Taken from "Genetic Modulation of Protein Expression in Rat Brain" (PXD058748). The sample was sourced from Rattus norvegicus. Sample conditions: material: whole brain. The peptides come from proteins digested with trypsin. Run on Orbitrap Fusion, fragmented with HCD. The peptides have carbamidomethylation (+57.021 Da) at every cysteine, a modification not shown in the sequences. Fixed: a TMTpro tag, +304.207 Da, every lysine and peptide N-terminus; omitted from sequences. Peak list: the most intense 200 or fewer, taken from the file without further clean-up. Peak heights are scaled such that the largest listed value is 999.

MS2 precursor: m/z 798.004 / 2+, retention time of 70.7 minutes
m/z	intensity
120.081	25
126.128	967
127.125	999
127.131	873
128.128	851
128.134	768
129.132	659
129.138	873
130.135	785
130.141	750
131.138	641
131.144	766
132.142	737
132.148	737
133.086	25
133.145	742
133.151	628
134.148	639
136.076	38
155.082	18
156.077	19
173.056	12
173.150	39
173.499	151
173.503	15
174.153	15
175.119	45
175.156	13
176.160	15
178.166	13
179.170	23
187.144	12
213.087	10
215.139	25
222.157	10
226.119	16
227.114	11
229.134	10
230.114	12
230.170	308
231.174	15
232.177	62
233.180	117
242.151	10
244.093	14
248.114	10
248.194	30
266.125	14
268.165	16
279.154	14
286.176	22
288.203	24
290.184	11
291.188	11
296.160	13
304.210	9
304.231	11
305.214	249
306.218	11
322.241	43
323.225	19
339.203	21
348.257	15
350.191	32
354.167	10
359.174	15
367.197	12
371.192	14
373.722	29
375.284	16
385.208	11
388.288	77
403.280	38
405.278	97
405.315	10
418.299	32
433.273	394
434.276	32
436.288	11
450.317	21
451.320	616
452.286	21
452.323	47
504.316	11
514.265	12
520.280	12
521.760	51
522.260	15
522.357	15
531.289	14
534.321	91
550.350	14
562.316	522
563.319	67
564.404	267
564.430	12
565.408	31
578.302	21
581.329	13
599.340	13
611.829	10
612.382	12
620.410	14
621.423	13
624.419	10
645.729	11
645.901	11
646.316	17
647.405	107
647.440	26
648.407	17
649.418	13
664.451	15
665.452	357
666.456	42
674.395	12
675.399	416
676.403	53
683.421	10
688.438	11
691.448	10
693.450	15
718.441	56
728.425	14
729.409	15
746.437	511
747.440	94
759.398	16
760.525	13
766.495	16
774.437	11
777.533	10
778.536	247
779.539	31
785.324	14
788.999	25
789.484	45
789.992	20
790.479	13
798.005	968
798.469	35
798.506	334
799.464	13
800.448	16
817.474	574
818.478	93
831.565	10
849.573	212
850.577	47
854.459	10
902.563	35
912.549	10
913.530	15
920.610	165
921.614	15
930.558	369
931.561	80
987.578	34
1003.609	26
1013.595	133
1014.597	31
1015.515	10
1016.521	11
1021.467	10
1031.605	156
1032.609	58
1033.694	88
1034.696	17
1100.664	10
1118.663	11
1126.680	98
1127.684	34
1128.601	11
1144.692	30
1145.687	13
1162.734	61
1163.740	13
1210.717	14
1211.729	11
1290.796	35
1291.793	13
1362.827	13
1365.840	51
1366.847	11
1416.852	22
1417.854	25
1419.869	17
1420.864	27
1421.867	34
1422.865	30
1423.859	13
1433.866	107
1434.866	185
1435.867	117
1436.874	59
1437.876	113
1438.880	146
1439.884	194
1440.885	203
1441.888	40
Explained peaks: {"451.320": "y1 +K", "564.404": "y2 +L", "665.452": "y3 +T", "778.536": "y4 +L", "849.573": "y5 +A", "920.610": "y6 +A", "1033.694": "y7 +L", "1162.734": "y8 +E", "433.273": "b1 +Q", "562.316": "b2 +E", "675.399": "b3 +L", "746.437": "b4 +A", "817.474": "b5 +A", "930.558": "b6 +L", "1031.605": "b7 +T", "1144.692": "b8 +L", "647.440": "y3-H2O", "760.525": "y4-H2O", "831.565": "y5-H2O", "728.425": "b4-H2O", "729.409": "b4-NH3", "800.448": "b5-NH3", "912.549": "b6-H2O", "913.530": "b6-NH3", "1013.595": "b7-H2O", "1126.680": "b8-H2O", "405.278": "a1", "534.321": "a2", "647.405": "a3", "718.441": "a4", "902.563": "a6", "1003.609": "a7", "788.999": "precursor-H2O(2+)", "789.484": "precursor-NH3(2+)", "798.005": "precursor(2+)", "187.144": "int LT-CO", "215.139": "int LT", "268.165": "int ALT-H2O", "286.176": "int ALT", "385.208": "int ELAA", "305.214": "intact tag", "126.128": "tag reporter", "127.125": "tag reporter", "127.131": "tag reporter", "128.128": "tag reporter", "128.134": "tag reporter", "129.132": "tag reporter", "129.138": "tag reporter", "130.135": "tag reporter", "130.141": "tag reporter", "131.138": "tag reporter", "131.144": "tag reporter", "132.142": "tag reporter", "132.148": "tag reporter", "133.145": "tag reporter", "133.151": "tag reporter", "134.148": "tag reporter", "306.218": "intact tag M+1", "434.276": "b1 M+1", "452.323": "y1 M+1", "563.319": "b2 M+1", "565.408": "y2 M+1", "648.407": "a3 M+1", "666.456": "y3 M+1", "676.403": "b3 M+1", "747.440": "b4 M+1", "779.539": "y4 M+1", "789.992": "precursor-NH3(2+) M+1", "798.506": "precursor(2+) M+1", "818.478": "b5 M+1", "850.577": "y5 M+1", "921.614": "y6 M+1", "931.561": "b6 M+1", "1014.597": "b7-H2O M+1", "1032.609": "b7 M+1", "1034.696": "y7 M+1", "1127.684": "b8-H2O M+1", "1145.687": "b8 M+1", "1163.740": "y8 M+1"}
Peptide call: QELAALTLK [0.99]
Modified residues: only the fixed ones; Chemical formula: C60[13C]14H129N13[15N]4O20; Share of listed intensity explained: 85%; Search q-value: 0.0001; Observed mass: 1593.993 Da; Order not fixed by the main ion series: none